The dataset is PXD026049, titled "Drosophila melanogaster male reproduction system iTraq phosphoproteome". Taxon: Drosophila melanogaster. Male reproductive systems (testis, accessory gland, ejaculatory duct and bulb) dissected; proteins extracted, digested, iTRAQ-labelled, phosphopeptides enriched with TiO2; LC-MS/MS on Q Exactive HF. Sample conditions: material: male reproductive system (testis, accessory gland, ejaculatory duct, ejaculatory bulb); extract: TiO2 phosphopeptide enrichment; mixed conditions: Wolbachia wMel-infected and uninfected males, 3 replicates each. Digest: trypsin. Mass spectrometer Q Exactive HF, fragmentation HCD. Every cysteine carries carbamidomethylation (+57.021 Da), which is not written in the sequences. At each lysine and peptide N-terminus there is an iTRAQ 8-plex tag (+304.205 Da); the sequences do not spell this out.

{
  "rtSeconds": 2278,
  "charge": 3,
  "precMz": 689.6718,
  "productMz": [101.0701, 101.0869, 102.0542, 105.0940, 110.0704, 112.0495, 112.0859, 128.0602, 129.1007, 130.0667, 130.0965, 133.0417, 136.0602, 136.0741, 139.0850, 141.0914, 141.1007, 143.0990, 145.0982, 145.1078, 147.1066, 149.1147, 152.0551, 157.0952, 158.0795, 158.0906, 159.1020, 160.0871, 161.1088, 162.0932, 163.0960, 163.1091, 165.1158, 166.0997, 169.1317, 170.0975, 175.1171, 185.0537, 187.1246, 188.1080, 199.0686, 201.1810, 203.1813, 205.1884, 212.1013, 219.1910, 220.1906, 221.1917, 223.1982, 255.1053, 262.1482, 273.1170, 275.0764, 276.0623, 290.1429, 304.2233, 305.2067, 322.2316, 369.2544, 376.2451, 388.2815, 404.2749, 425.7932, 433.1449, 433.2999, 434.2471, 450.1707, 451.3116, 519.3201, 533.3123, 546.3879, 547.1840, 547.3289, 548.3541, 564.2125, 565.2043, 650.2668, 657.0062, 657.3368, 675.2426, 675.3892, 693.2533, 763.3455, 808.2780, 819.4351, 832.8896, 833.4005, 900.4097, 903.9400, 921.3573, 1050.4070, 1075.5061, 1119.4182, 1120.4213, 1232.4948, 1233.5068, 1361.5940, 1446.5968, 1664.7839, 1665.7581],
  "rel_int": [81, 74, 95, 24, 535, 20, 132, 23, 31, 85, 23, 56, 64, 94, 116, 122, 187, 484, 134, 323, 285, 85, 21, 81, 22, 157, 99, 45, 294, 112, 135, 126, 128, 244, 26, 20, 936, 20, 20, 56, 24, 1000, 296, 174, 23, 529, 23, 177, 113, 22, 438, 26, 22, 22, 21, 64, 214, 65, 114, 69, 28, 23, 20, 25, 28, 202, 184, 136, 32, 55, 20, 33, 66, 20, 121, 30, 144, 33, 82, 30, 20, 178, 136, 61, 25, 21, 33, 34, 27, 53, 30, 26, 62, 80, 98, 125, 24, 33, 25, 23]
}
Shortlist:
1. KLS(+79.97)ELDENCDR, very high
Chemical formula: C68[13C]14H140N23[15N]2O32PS; Protein match: GH11706p (Dmel\CG14355, Q9VFM5); Residues: 504-514; Organism: Drosophila melanogaster; Neutral mass: 2065.994 Da; Residues whose order the peaks leave open: none
Ions assigned: 102.05 (imm(E)), 112.09 (imm(R-NH3)), 133.04 (imm(C(cam))), 158.09 (y1-NH3), 175.12 (y1), 273.12 (y2-NH3), 290.14 (y2), 305.21 (tag ion), 369.25 (b1^2+), 425.79 (b2^2+), 433.14 (y3-NH3), 450.17 (y3), 547.18 (y4-NH3), 564.21 (y4), 657.01 (parent-H3PO4^3+), 675.24 (y5-H2O), 693.25 (y5), 808.28 (y6), 921.36 (y7), 1050.41 (y8), 1119.42 (y9-H3PO4), 1120.42 (y9-H3PO4 isotope), 1232.49 (y10-H3PO4), 1233.51 (y10-H3PO4 isotope)